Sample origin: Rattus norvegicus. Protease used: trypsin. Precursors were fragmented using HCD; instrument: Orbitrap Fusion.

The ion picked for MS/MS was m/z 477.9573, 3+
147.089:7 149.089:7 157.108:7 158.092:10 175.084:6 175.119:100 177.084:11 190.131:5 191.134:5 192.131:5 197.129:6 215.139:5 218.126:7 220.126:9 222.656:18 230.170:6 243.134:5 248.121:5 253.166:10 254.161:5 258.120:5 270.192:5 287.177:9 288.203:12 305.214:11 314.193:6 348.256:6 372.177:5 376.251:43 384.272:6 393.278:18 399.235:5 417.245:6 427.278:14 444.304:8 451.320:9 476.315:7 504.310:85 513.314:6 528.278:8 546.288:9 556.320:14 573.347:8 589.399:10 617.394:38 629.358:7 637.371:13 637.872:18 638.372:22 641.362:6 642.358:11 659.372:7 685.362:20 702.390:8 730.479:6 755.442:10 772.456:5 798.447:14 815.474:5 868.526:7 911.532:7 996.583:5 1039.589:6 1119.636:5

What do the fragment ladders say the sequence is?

Precursor m/z = 477.9573, charge = 3+, neutral mass = 1430.850 Da.

y ladder as read from the C-terminus, with water plus a proton (19.018) as the base:
y1 175.119: +156.101 = R
y3 444.304: +269.185 = perhaps L/I + R (order unknown)
y4 573.347: +129.043 = E
y5 702.390: +129.043 = E
y6 815.474: +113.084 = L/I
Gap between the last y ion and the whole peptide (MH+): 616.38 = a gap that this step does not resolve

The b series is read from the N-terminus and starts from a proton (1.007):
b1 376.251: +375.244 = A with the terminal +304.21
b2 504.310: +128.059 = Q
b3 617.394: +113.084 = L/I
b4 730.479: +113.085 = L/I

Result: [+304.2071]-AQLLEE<269.185>R, incomplete where a mass is shown. Read L as L or I.

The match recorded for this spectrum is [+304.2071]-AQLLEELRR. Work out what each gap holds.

269.185: LR, 269.185 by calculation
The peptide's calculated mass is 1430.853 Da.

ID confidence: 0.99
Explained peaks: y1-H2O (157.108), y1-NH3 (158.092), y1 (175.119), internal LE-CO (215.139), y3++ (222.656), internal LE (243.134), internal LR (270.192), y4++ (287.177), whole tag (305.214), y2-NH3 (314.193), a1 (348.256), internal LEE (372.177), b1 (376.251), y6-H2O++ (399.235), y3-NH3 (427.278), y3 (444.304), a2 (476.315), b2 (504.310), internal EELR (528.278), y4-NH3 (556.320), y4 (573.347), a3 (589.399), b3 (617.394), y5-NH3 (685.362), y5 (702.390), b4 (730.479), y6-NH3 (798.447), y6 (815.474), y7-NH3 (911.532), y8-NH3 (1039.589)